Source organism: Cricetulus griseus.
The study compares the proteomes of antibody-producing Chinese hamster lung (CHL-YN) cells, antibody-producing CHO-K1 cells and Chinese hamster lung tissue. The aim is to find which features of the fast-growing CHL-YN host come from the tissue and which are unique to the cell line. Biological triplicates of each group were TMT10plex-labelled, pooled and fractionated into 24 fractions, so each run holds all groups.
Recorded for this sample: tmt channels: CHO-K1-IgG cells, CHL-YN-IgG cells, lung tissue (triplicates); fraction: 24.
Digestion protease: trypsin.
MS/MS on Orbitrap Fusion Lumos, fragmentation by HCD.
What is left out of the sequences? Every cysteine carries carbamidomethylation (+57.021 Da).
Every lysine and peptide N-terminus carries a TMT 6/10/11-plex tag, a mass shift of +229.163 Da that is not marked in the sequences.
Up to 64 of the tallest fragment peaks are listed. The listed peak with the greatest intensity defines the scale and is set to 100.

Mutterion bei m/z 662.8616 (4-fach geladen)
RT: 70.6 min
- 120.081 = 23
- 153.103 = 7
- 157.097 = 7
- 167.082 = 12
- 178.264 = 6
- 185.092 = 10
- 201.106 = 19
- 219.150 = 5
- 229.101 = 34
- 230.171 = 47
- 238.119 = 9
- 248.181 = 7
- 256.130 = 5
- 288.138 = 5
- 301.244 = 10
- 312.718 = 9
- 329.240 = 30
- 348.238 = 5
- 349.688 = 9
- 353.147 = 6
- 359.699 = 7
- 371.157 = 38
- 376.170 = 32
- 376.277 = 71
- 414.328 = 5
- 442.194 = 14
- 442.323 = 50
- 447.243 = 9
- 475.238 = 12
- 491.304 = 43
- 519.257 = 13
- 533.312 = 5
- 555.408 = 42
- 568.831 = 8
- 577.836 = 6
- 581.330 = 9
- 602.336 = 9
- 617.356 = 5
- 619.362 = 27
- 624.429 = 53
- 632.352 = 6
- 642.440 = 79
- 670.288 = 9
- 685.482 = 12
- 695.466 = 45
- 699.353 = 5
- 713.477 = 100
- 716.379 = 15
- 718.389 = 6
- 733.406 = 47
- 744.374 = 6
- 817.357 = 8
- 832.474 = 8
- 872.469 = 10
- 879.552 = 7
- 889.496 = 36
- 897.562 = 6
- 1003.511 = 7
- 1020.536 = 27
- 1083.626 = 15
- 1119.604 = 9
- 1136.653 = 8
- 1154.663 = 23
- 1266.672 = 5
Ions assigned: 376.28 [y1 +K]; 491.30 [y2 +D]; 619.36 [y3 +Q]; 733.41 [y4 +N]; 832.47 [y5 +V]; 889.50 [y6 +G]; 1020.54 [y7 +M]; 1119.60 [y8 +V]; 1266.67 [y9 +F]; 329.24 [b1 +V]; 442.32 [b2 +I]; 555.41 [b3 +I]; 642.44 [b4 +S]; 713.48 [b5 +A]; 897.56 [b7 +PS]; 1083.63 [b9 +AD]; 1154.66 [b10 +A]; 602.34 [y3-NH3]; 716.38 [y4-NH3]; 872.47 [y6-NH3]; 1003.51 [y7-NH3]; 624.43 [b4-H2O]; 695.47 [b5-H2O]; 879.55 [b7-H2O]; 1136.65 [b10-H2O]; 301.24 [a1]; 414.33 [a2]; 685.48 [a5]; 157.10 [int GV]; 167.08 [int PS-H2O]; 185.09 [int PS]; 201.11 [int PM-CO]; 229.10 [int PM]; 238.12 [int SAP-H2O]; 256.13 [int SAP]; 288.14 [int VMG]; 371.16 [int PSAD]; 376.17 [int PMF]; 442.19 [int PSADA]; 475.24 [int PMFV]; 120.08 [imm. F]; 230.17 [intact tag]
Putative peptide: VIISAPSADAPMFVMGVNQDK - 99%
Chemical formula: C112[13C]8H196N26[15N]2O34S2
Calculated monoisotopic mass: 2647.4119 Da
Backbone bonds with an ion: 17 of 20
Order not shown by the fragments: P6-S7, A8-D9, P11-M12